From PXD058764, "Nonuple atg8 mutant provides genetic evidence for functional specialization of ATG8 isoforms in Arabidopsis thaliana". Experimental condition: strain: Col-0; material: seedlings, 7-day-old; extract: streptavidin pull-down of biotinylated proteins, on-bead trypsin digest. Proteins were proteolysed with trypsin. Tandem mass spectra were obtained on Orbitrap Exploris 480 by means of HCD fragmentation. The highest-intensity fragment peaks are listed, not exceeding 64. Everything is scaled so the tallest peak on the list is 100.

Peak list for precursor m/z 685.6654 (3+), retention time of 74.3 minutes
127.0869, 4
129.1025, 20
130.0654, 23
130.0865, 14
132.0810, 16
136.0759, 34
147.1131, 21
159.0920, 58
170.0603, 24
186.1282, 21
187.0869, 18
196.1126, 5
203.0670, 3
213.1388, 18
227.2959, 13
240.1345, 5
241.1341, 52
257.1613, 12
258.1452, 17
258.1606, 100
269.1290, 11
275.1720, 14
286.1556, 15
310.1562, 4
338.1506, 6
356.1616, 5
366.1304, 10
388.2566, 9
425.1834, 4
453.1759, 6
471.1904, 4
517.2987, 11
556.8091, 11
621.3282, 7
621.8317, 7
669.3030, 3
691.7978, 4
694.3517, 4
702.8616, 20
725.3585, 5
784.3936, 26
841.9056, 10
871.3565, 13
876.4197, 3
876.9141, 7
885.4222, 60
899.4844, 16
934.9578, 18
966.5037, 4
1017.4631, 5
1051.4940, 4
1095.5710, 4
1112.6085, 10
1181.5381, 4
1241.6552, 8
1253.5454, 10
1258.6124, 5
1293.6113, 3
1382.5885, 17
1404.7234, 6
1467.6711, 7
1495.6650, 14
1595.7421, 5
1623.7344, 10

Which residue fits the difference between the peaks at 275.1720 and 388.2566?
The gap equals 113.0846 and corresponds to leucine or isoleucine (L/I), which has a residue mass of 113.0841.

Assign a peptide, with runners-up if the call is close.
1. WVSDYYEGRPGLDELQK, 0.99

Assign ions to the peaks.
129.1025 y1-H2O, 130.0865 y1-NH3, 136.0759 imm. Y, 147.1131 y1, 159.0920 imm. W, 203.0670 internal SD, 257.1613 y2-H2O, 258.1452 y2-NH3, 258.1606 a2, 275.1720 y2, 286.1556 b2, 366.1304 internal SDY, 388.2566 y3, 517.2987 y4, 556.8091 y10^2, 621.3282 y11^2, 621.8317 y11^2 13C, 694.3517 y12-NH3^2, 702.8616 y12^2, 784.3936 y13^2, 841.9056 y14^2, 876.4197 y15-H2O^2, 876.9141 y15-NH3^2, 885.4222 y15^2, 899.4844 y8, 934.9578 y16^2, 1112.6085 y10, 1241.6552 y11, 1404.7234 y12

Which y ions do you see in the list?
y1, y2, y3, y4, y8, y10, y11, y12, y13, y14, y15 and y16.

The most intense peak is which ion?
The peak at m/z 258.1606 comes from a2, that is, the first 2 residues (WV), charge 1+, minus CO.

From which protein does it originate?
Emb|CAB41546.1| (Q9FKR4), residues 183 to 199 (shared; other genes: 5).

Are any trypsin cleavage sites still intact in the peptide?
Zero missed sites.